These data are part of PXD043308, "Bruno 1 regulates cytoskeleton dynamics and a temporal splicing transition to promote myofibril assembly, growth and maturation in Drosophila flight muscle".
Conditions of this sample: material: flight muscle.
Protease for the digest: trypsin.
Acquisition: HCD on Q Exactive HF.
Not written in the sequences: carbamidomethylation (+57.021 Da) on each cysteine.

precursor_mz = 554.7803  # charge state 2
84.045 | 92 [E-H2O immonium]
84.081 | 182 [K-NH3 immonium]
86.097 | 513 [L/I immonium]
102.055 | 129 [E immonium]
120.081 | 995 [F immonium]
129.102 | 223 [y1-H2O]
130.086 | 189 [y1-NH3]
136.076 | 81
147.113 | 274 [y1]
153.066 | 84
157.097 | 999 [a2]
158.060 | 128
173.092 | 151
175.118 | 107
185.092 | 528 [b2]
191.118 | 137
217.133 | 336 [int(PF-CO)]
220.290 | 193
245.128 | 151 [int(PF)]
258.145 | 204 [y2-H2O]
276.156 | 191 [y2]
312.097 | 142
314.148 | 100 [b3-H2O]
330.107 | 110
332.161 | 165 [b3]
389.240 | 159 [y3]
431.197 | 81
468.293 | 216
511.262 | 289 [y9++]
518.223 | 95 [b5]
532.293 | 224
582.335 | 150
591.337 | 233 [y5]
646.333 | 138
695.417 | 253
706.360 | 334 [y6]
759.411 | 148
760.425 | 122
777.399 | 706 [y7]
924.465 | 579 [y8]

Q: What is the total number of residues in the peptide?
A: The peptide has 10 residues.

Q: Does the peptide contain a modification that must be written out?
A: Negative.

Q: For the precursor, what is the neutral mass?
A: Multiplying (m/z − 1.00728) by 2 gives a neutral mass of 1107.546 Da.

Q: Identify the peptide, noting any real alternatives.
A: SPFADTTIEK [very strong]

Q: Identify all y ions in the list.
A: y1, y2, y3, y5, y6, y7, y8 and y9.

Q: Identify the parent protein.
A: RE28319p (FipoQ, Q8IGU5), residues 71 to 80.

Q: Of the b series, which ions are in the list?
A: b2, b3 and b5.

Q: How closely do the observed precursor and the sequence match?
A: Error +1.1 ppm vs. calculated m/z 554.7797.